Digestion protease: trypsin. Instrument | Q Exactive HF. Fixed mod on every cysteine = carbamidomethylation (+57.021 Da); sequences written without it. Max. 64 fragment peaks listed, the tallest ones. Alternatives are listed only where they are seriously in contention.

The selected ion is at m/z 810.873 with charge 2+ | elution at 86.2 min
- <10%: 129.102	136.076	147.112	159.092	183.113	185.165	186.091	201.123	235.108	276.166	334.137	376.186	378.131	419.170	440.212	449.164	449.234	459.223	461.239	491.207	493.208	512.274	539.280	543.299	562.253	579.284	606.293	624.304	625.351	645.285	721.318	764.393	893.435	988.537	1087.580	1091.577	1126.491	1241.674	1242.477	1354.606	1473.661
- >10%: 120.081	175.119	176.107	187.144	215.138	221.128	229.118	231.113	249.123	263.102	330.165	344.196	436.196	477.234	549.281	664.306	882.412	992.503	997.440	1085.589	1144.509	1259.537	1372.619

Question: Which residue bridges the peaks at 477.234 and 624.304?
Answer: The spacing of 147.070 matches phenylalanine (F), whose residue mass is 147.068.

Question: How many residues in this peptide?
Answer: It has 13 residues.

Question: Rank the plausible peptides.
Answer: FTLDFDAFDLCTR
Confidence: 99%
Next best: none found

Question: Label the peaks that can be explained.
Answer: y8 = 997.440; y10 = 1259.537; y7 = 882.412; y9 = 1144.509; immonium F = 120.081; a2 = 221.128; b2 = 249.123; y4 = 549.281; b2-H2O = 231.113; y11 = 1372.619; y5 = 664.306; b4 = 477.234; int TLD = 330.165; y3 = 436.196; b3-H2O = 344.196; int TL-CO = 187.144; int LD = 229.118; int DF = 263.102; y1 = 175.119; int TL = 215.138; int DFD = 378.131; y2 = 276.166; int DF-CO = 235.108; int LD-CO = 201.123; int FDA = 334.137; b4-H2O = 459.223; y3-NH3 = 419.170; int DFDA = 449.164; b5-H2O = 606.293; y12 = 1473.661; int LDF = 376.186; b5 = 624.304; b6-H2O = 721.318; y11-H2O = 1354.606; y9-H2O = 1126.491
Probably mixed in: AGPLDPNVEVVVGVPSIYLTYTK, 3+, precursor 811.11. Ions: y1 = 147.112; y4 = 512.274; y5 = 625.351; b8 = 764.393; b9 = 893.435; y8 = 988.537; b10 = 992.503; y9 = 1085.589; b11 = 1091.577; y11 = 1241.674